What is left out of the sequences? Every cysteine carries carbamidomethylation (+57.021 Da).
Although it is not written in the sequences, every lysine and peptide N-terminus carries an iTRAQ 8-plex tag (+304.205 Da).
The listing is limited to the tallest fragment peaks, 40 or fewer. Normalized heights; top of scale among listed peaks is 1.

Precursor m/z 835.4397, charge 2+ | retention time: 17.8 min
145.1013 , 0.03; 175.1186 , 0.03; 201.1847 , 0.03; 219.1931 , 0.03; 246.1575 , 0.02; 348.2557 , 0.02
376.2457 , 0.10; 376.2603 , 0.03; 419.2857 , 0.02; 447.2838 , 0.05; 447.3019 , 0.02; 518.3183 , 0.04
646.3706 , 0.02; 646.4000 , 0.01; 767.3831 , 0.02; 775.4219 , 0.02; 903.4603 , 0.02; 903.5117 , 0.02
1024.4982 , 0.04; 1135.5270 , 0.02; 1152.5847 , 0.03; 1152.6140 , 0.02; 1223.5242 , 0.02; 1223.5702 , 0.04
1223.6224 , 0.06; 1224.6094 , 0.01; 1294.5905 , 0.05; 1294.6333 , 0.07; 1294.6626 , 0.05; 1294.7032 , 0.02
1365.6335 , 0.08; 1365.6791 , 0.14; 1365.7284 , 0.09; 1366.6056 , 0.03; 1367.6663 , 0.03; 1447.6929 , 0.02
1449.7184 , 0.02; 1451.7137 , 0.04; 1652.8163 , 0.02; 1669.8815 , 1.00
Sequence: AAAQEQYSTAVAR
Confidence in the match: secure, 99%
Modifications: only the fixed ones
Calculated mass: 1668.8738 Da
Precursor mass error: -5.4 ppm
Bonds covered: 7 of 12
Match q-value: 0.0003
Organism: Felis catus
Observed mass: 1668.865 Da
Order taken from the database: Q6-V11
Matched peaks:
145.1013 , 0.03 ?; 175.1186 , 0.03 y_1+; 201.1847 , 0.03 ?; 219.1931 , 0.03 ?; 246.1575 , 0.02 y_2+; 348.2557 , 0.02 a_1+
376.2457 , 0.10 b_1+; 376.2603 , 0.03 ?; 419.2857 , 0.02 a_2+; 447.2838 , 0.05 b_2+; 447.3019 , 0.02 ?; 518.3183 , 0.04 b_3+
646.3706 , 0.02 b_4+; 646.4000 , 0.01 ?; 767.3831 , 0.02 ?; 775.4219 , 0.02 b_5+; 903.4603 , 0.02 ?; 903.5117 , 0.02 ?
1024.4982 , 0.04 y_9+; 1135.5270 , 0.02 y_10-NH3+; 1152.5847 , 0.03 y_10+; 1152.6140 , 0.02 ?; 1223.5242 , 0.02 ?; 1223.5702 , 0.04 ?
1223.6224 , 0.06 y_11+; 1224.6094 , 0.01 ?; 1294.5905 , 0.05 ?; 1294.6333 , 0.07 y_12+; 1294.6626 , 0.05 ?; 1294.7032 , 0.02 ?
1365.6335 , 0.08 ?; 1365.6791 , 0.14 ?; 1365.7284 , 0.09 ?; 1366.6056 , 0.03 ?; 1367.6663 , 0.03 ?; 1447.6929 , 0.02 ?
1449.7184 , 0.02 ?; 1451.7137 , 0.04 ?; 1652.8163 , 0.02 ?; 1669.8815 , 1.00 p+

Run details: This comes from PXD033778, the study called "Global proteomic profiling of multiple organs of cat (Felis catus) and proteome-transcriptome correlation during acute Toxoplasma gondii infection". Species sampled: Felis catus. Conditions of this sample: time: 7 days post-infection. Digest: trypsin. MS/MS acquired on TripleTOF 5600.